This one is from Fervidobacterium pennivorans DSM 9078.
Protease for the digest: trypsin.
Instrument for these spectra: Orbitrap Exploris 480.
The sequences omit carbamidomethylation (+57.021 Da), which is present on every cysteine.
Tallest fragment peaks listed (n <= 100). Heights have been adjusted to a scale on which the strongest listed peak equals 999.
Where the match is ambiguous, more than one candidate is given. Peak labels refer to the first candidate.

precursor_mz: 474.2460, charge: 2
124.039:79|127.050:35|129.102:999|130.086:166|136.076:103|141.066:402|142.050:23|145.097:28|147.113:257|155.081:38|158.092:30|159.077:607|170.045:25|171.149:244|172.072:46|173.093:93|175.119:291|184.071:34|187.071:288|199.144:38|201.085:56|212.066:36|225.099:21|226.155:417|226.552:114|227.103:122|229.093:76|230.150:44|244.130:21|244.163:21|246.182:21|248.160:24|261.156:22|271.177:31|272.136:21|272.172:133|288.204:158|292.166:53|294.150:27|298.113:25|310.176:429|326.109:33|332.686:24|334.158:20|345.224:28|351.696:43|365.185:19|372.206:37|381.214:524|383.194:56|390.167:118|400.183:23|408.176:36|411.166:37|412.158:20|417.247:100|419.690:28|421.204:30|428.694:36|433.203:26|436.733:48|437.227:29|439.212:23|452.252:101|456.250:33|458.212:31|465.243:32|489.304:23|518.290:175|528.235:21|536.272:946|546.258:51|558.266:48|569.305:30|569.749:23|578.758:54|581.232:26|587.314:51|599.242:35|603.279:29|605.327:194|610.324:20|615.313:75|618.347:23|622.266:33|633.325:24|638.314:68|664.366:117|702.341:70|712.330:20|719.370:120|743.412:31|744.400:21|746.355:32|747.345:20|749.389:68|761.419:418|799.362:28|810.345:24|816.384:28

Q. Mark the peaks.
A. 147.113 is y1 +K, 310.176 is y2 +Y, 536.272 is y4 +PE, 664.366 is y5 +K, 332.686 is y5++, 761.419 is y6 +P, 381.214 is y6++, 187.071 is b2 +GE, 638.314 is b6, 129.102 is y1-H2O, 130.086 is y1-NH3, 292.166 is y2-H2O, 421.204 is y3-H2O, 743.412 is y6-H2O, 744.400 is y6-NH3, 372.206 is y6-H2O++, 436.733 is y7-H2O++, 159.077 is a2, 610.324 is a6, 465.243 is precursor-H2O++, 226.155 is internal PK, 227.103 is internal EP, 390.167 is internal PEY, 452.252 is internal EPKP, 615.313 is internal PKPEY, 136.076 is imm(Y)

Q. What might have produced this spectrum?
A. {"GEPKPEYK": "99%"}

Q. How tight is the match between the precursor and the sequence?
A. Against the calculated m/z of 474.2453, the error is +1.5 ppm.

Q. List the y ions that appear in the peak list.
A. y1, y2, y4, y5 and y6.